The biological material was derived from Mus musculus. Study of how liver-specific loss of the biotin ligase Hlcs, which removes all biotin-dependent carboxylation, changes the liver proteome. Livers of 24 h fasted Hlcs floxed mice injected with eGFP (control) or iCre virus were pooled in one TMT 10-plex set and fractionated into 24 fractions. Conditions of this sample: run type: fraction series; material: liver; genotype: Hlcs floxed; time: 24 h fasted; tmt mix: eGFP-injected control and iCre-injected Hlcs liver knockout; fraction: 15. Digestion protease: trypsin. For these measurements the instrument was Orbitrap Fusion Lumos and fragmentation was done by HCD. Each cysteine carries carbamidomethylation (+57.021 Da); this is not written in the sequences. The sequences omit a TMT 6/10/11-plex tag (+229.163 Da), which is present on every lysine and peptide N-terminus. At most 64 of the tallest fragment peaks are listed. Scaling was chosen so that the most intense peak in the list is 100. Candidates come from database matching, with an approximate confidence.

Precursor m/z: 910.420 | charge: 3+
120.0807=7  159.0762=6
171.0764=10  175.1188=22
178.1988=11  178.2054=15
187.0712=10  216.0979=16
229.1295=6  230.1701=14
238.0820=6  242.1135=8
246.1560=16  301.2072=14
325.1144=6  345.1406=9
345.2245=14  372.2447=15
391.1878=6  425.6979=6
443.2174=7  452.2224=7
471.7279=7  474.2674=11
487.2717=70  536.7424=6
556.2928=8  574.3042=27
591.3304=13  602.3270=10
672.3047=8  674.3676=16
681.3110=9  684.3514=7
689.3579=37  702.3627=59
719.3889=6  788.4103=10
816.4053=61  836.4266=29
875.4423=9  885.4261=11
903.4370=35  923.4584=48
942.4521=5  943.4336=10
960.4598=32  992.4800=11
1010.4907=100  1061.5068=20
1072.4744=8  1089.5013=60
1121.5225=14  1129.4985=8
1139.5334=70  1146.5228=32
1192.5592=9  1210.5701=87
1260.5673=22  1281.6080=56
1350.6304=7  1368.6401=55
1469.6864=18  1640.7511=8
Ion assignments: 120.08 (imm F) | 159.08 (int. SA) | 175.12 (y1) | 187.07 (int. AD) | 216.10 (int. SQ) | 229.13 (y2-NH3) | 230.17 (cleaved tag) | 246.16 (y2) | 301.21 (b1) | 345.14 (int. SQE) | 345.22 (y3) | 372.24 (b2) | 474.27 (y4) | 487.27 (b3) | 556.29 (b4-H2O) | 574.30 (b4) | 602.33 (y5) | 674.37 (a5) | 684.35 (b5-H2O) | 689.36 (y6) | 702.36 (b5) | 788.41 (a6) | 816.41 (b6) | 836.43 (y7) | 875.44 (a7) | 885.43 (b7-H2O) | 903.44 (b7) | 923.46 (y8) | 942.45 (b8-H2O) | 943.43 (b8-NH3) | 960.46 (b8) | 992.48 (y9-H2O) | 1010.49 (y9) | 1061.51 (a9) | 1072.47 (b9-NH3) | 1089.50 (b9) | 1121.52 (y10-H2O) | 1129.50 (b10-NH3) | 1139.53 (y10) | 1146.52 (b10) | 1192.56 (y11-H2O) | 1210.57 (y11) | 1260.57 (b11) | 1281.61 (y12) | 1350.63 (y13-H2O) | 1368.64 (y13) | 1469.69 (y14) | 1640.75 (y16)
Shortlist:
1) AADSQNSGEGNTSAAESSFSQEVAR, probability 0.99
Calculated mass: 2728.2375 Da; Share of listed intensity explained: 90%; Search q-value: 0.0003; Species: Mus musculus; Stretches of unproven order: none